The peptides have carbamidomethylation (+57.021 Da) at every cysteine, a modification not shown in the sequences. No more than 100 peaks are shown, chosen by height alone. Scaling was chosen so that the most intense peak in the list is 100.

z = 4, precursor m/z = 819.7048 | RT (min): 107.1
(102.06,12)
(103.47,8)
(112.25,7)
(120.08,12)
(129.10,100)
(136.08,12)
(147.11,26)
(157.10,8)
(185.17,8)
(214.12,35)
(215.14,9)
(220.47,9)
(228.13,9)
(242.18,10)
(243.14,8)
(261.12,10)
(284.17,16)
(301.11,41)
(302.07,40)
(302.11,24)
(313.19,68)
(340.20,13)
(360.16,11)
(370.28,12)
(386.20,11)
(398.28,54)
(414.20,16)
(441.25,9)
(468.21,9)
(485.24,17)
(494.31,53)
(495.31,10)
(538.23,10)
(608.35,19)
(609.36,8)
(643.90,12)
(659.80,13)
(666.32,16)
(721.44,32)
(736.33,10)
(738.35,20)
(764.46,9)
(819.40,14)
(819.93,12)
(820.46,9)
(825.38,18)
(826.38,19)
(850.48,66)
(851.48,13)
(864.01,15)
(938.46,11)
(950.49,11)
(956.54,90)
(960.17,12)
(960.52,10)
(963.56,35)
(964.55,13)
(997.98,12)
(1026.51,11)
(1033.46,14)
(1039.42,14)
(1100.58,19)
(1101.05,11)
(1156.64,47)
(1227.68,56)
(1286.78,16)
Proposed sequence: LKGVPYEYLEEDLPNKTPLLLELNPLHK (confident)
Modified residues: none | Formula: C153H243N35O44 | Theoretical neutral mass: 3274.7853 Da | Mass error: +1.5 ppm | Matched intensity: 42% | Bond coverage: 14 of 27 | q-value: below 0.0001 | Observed mass: 3274.790 Da | Order taken from the database: L1-K2, G3-V4, P5-Y8, L9-L13, P14-T17, P18-L19
Ions assigned: imm E (102.06), y_1-H2O (129.10), imm Y (136.08), y_1 (147.11), b_2 (242.18), y_2 (284.17), PNK internal (340.20), a_4 (370.28), b_4 (398.28), y_4 (494.31), y_4 13C (495.31), y_5 (608.35), y_5 13C (609.36), y_11^2+ (643.90), y_6 (721.44), y_7 (850.48), y_7 13C (851.48), y_15^2+ (864.01), b_8 (950.49), y_24^3+ (960.17), b_25^3+ (960.52), y_8 (963.56), b_19^2+ (1100.58), y_11 (1286.78)

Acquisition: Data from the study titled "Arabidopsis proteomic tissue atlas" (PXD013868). The sample derives from Arabidopsis thaliana. Experimental condition: strain: Columbia-0; genotype: wild type. Proteins were proteolysed with trypsin. Fragmentation was carried out by HCD, with Q Exactive HF as the instrument.